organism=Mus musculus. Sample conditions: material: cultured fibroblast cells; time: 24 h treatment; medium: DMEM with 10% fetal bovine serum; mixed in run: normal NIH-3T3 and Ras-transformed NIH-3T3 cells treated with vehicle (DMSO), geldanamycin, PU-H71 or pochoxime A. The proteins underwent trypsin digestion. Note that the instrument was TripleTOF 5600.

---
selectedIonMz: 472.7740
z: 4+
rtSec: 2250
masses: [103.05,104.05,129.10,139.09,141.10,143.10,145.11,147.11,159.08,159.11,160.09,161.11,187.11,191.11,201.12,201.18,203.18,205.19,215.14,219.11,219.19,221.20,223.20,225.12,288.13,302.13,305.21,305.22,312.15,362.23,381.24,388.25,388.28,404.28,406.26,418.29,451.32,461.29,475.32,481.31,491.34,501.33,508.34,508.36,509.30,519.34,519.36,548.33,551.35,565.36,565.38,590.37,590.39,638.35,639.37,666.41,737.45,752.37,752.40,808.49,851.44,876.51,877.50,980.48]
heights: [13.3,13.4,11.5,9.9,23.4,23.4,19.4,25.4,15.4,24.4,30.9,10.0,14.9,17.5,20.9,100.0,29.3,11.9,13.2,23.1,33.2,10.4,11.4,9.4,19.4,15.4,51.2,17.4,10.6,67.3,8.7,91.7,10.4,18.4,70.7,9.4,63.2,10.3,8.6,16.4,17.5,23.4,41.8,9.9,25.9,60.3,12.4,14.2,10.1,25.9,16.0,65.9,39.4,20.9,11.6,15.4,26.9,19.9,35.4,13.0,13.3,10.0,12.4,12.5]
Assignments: [(451.32, "y1"), (565.36, "y2"), (666.41, "y3"), (406.26, "b1"), (519.34, "b2"), (590.37, "b3"), (737.45, "b4"), (808.49, "b5"), (548.33, "y2-NH3"), (381.24, "y4-H2O++"), (876.51, "y5-H2O"), (501.33, "b2-H2O"), (877.50, "b6-H2O"), (491.34, "a2"), (302.13, "int. SVD")]
Proposed peptides: {"[iTRAQ8plex]-TLAFASVDLTNK[iTRAQ8plex]": "90%"}
Modified residues: an iTRAQ 8-plex tag on the N-terminus and an iTRAQ 8-plex tag on K12; Elemental formula: C71[13C]14H142N20[15N]2O25; Theoretical neutral mass: 1887.0927 Da; Matched intensity: 28%; From protein: Acyl-coenzyme A thioesterase 13 (Acot13, Q9CQR4)